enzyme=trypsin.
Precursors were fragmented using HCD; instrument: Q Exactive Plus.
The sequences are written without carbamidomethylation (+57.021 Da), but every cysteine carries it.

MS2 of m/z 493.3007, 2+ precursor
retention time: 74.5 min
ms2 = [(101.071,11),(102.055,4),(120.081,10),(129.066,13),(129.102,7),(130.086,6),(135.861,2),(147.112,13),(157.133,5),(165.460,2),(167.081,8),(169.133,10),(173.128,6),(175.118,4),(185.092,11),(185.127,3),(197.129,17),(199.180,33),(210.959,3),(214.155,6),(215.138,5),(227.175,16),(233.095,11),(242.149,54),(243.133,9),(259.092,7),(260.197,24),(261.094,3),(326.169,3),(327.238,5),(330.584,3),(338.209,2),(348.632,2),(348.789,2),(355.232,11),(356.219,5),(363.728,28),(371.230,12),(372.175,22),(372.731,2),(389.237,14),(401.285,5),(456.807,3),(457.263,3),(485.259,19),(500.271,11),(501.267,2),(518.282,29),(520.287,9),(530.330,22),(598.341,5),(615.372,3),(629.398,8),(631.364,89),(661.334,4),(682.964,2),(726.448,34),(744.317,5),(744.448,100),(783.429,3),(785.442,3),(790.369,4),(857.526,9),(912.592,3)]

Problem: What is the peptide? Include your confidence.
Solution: GAILIEELK, very strong, 99%

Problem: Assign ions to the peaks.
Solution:
- 147.112: y1
- 260.197: y2
- 389.237: y3
- 518.282: y4
- 631.364: y5
- 744.448: y6
- 372.731: y6++
- 857.526: y7
- 129.066: b2
- 242.149: b3
- 355.232: b4
- 129.102: y1-H2O
- 130.086: y1-NH3
- 371.230: y3-H2O
- 500.271: y4-H2O
- 101.071: a2
- 214.155: a3
- 327.238: a4
- 157.133: int. AI-CO
- 185.127: int. AI
- 199.180: int. IL-CO
- 215.138: int. IE-CO
- 227.175: int. IL
- 243.133: int. IE
- 259.092: int. EE
- 338.209: int. LIE-H2O
- 356.219: int. LIE
- 372.175: int. IEE
- 485.259: int. LIEE
- 102.055: immonium E
Probably co-isolated: EMPVELLR (2+, m/z 493.77): y1 175.118, y3 401.285, y4 530.330, y5 629.398, y6 726.448